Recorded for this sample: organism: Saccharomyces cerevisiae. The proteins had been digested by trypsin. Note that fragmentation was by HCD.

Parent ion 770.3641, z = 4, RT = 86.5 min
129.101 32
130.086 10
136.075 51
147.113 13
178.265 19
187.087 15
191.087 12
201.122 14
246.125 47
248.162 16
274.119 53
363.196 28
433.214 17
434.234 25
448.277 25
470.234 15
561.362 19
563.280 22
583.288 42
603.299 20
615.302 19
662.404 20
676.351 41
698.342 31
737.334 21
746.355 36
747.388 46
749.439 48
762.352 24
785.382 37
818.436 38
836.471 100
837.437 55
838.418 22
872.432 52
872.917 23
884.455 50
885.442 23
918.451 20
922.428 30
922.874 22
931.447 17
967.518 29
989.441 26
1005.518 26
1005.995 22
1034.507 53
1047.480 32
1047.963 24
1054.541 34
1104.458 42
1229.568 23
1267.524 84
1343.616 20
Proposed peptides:
1. [Acetyl]-RDGVLDSVTDQDSKDSTYSMSSTLSLTK (0.65)
Peak annotations: 129.101 (y(1)-H2O) | 130.086 (y(1)-NH3) | 136.075 (imm(Y)) | 147.113 (y(1)) | 248.162 (y(2)) | 448.277 (y(4)) | 470.234 (b(4)) | 561.362 (y(5)) | 662.404 (y(6)) | 698.342 (b(6)) | 749.439 (y(7)) | 785.382 (b(7)) | 836.471 (y(8)) | 884.455 (b(8)) | 922.428 (y(26)+++) | 967.518 (y(9)) | 1047.480 (y(19)++) | 1047.963 (b(19)-NH3++) | 1054.541 (y(10)) | 1343.616 (b(12))